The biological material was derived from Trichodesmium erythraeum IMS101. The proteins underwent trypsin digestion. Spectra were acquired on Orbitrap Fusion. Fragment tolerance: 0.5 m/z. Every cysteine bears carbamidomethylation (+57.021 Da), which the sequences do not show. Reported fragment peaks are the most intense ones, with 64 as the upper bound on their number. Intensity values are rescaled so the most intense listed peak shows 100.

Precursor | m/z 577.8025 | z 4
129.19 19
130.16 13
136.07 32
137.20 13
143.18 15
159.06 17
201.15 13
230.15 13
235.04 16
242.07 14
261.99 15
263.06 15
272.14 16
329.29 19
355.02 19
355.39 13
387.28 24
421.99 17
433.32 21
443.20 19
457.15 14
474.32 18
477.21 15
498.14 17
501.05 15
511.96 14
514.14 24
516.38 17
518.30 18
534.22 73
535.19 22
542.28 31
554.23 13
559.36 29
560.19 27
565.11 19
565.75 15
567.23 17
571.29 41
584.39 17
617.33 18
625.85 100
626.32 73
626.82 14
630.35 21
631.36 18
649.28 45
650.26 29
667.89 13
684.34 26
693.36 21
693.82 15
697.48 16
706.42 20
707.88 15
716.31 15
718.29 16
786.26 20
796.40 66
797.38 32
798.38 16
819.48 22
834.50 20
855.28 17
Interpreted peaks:
  261.99 y2+
  477.21 y4+
  534.22 y5+
  649.28 y6+
  796.40 y7+
  242.07 b2+
  584.39 b6+
  697.48 b7+
  834.50 b8+
  474.32 b9++
  625.85 b12++
  136.07 immonium Y
  535.19 y5+ isotope
  797.38 y7+ isotope
Assignment: KLGATLIHISTDYVFDGSQSR
P(correct): 99%
Formula: C102H162N28O33 | Precursor error: -2.2 ppm | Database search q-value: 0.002 | Precursor neutral mass: 2307.181 Da | Residues whose order the peaks leave open: K1-L2, G3-L6, S10-D12, Y13-V14, S18-Q19, S20-R21